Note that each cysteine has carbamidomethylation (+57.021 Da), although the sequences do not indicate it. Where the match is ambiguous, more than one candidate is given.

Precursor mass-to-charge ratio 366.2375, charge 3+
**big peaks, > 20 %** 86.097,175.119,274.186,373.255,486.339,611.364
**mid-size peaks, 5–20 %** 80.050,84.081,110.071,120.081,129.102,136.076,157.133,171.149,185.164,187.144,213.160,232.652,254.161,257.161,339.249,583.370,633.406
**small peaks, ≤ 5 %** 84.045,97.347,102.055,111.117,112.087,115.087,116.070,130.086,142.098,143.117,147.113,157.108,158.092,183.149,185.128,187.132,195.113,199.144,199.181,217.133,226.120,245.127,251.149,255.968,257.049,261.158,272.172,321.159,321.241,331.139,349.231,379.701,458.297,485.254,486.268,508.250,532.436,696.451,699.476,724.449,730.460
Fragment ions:
  175.119 y1 +R
  274.186 y2 +V
  373.255 y3 +V
  187.132 y3^2
  486.339 y4 +L
  633.406 y5 +F
  730.460 y6 +P
  254.161 b2 +RP
  232.652 b4^2 +LP
  611.364 b5 +F
  724.449 b6 +L
  157.108 y1-H2O
  158.092 y1-NH3
  257.161 y2-NH3
  349.231 b3-H2O
  339.249 a3
  583.370 a5
  696.451 a6
  171.149 internal VV-CO
  185.164 internal LV-CO
  199.144 internal VV
  213.160 internal LV
  217.133 internal PF-CO
  245.127 internal PF
  261.158 internal FL
  86.097 Imm-L/I
  112.087 Imm-R-NH3
  120.081 Imm-F
Peptide call: RPLPFLVVR
Certainty: very strong, 99%
Modifications: none
Molecular formula: C53H89N15O10
Calculated mass: 1095.6917 Da
Explained intensity: 77%

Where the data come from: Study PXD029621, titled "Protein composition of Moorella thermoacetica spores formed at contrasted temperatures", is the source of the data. Species of origin: Moorella thermoacetica ATCC 39073. Sample conditions: strain: ATCC 39073; material: spores; treatment: sporulation at 55 °C; medium: meat liver agar; extract: total spore protein extract. The proteins were cleaved with trypsin. Precursors were fragmented using HCD; instrument: Exactive Plus.